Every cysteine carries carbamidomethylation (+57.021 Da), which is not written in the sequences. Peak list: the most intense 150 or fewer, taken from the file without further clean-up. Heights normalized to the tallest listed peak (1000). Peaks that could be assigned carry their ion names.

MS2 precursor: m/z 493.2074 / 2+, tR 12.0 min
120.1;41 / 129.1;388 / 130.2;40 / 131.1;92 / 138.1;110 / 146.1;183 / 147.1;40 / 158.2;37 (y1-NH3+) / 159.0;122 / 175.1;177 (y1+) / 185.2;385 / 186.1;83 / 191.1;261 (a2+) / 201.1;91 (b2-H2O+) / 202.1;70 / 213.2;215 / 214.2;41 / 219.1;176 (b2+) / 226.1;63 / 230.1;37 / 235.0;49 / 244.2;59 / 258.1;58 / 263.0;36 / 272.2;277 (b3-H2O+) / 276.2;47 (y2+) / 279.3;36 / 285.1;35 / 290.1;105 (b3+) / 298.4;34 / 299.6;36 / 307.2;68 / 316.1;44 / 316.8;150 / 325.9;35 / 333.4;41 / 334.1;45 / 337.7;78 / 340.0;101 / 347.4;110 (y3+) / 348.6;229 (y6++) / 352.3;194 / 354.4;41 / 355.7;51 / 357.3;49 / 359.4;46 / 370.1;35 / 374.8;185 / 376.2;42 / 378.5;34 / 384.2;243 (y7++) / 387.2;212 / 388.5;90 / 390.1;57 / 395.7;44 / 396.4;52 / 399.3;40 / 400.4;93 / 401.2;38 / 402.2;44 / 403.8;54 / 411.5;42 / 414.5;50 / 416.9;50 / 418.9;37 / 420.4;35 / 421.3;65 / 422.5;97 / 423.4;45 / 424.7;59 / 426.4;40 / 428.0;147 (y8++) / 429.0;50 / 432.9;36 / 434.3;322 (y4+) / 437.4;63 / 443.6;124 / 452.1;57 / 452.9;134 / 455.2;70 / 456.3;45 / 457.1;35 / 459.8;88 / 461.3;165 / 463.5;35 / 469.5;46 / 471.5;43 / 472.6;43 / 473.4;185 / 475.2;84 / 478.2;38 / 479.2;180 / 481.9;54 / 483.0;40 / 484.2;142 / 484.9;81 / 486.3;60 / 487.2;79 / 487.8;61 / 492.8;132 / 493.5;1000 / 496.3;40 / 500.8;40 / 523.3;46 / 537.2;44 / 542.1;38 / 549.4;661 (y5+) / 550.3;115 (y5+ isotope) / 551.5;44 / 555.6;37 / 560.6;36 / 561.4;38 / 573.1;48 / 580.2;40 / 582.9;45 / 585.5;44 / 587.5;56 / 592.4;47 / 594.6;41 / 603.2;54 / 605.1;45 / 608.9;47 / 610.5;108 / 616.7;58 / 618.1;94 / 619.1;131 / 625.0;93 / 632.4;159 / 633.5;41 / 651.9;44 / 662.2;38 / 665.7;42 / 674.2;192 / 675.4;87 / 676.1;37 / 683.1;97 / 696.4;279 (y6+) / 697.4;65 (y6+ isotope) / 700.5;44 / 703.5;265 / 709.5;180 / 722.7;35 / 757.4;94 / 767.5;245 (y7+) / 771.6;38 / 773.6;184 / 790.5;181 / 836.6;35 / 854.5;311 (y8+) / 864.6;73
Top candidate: MSAM(ox)DSATR
Certainty: confident, 99%
Modified residues: oxidation on M4
Precursor mass error: -0.2 ppm
Explained intensity: 26%
Bond coverage: 8 of 8
Protein: ATP synthase gamma chain (atpG, A9W2R2)
Organism: Methylorubrum extorquens
Precursor neutral mass: 984.400 Da
Residues the ladder does not order: none

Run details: The origin of the sample is Methylorubrum extorquens PA1. Sample details: strain: PA1; material: bacterial cells. The digestion used trypsin. Instrument: Orbitrap Fusion (fragmentation by HCD). Fragment tolerance: 0.5 m/z.